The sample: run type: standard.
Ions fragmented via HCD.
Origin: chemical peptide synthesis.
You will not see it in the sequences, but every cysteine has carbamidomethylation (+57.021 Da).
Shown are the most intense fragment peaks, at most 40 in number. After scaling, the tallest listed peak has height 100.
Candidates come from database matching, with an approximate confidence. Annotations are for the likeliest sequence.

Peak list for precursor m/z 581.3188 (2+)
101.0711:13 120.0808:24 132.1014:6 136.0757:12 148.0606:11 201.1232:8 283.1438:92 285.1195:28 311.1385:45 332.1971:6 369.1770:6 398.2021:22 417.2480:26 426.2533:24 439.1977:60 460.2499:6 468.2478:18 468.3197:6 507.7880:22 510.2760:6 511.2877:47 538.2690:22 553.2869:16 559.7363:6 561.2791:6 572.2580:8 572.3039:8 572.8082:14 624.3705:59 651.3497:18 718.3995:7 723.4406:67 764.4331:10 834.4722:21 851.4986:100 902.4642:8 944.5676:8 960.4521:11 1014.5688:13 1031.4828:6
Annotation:
148.0606,y1+
285.1195,y2+
398.2021,y3+
511.2877,y4+
624.3705,y5+
723.4406,y6+
851.4986,y7+
426.2533,y7++
311.1385,b2+
439.1977,b3+
538.2690,b4+
651.3497,b5+
764.4331,b6+
1014.5688,b8+
507.7880,b8++
834.4722,y7-NH3+
417.2480,y7-H2O++
283.1438,a2+
572.8082,parent-NH3++
101.0711,immonium Q
120.0808,immonium F
136.0757,immonium Y
Putative IDs:
1. FYQVLLIHE	confident, 99%
PTMs: none; Molecular formula: C57H84N12O14; Calculated mass: 1160.6230 Da; Precursor error: +0.0 ppm; Share of listed intensity explained: 84%; Neutral mass: 1160.623 Da; Order not fixed by the main ion series: F1-Y2